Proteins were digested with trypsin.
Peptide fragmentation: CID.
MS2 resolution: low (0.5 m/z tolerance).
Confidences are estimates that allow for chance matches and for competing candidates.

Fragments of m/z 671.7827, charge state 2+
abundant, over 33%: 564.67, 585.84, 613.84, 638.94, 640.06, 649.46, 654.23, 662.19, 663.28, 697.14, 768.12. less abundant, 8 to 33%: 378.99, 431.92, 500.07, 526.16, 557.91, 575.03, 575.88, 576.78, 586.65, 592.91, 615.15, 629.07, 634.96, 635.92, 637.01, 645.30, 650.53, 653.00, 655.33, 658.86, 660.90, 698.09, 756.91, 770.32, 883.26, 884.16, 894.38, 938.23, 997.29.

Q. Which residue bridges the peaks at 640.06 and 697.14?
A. The distance between the peaks is 57.08, which fits the residue mass of glycine (G), 57.02.

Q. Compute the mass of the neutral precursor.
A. Using (m/z − 1.00728) × 2, the mass is 1341.551 Da.

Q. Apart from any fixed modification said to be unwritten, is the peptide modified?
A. None.

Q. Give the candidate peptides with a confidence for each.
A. VDMNDAGNFTCR (99%)

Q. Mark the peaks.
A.
y3: 378.99
y4: 526.16
y5: 640.06
y6: 697.14
y7: 768.12
y8: 883.26
y9: 997.29
y10^2: 564.67
b5: 575.03
b6-NH3: 629.07
y6 iso1: 698.09